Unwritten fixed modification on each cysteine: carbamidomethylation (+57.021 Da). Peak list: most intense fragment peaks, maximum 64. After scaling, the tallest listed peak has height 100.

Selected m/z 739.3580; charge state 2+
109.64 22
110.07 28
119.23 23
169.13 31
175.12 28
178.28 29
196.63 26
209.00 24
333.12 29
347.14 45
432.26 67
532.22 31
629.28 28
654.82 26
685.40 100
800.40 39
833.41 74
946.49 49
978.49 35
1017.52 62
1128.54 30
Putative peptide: NAM(+15.99)QAISSQNELR
Match confidence: 90%
PTMs: oxidation on M3 | Calculated mass: 1476.6991 Da | Precursor neutral mass: 1476.701 Da | Residues the ladder does not order: N1-M3, S7-L12
Assigned peaks:
  175.12 y1
  833.41 y7
  946.49 y8
  1017.52 y9
  333.12 b3
  532.22 b5
  1128.54 y10-17
  347.14 internal AM(+15.99)Q

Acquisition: Enzyme: trypsin. Spectra were acquired by HCD fragmentation; the instrument was Q Exactive.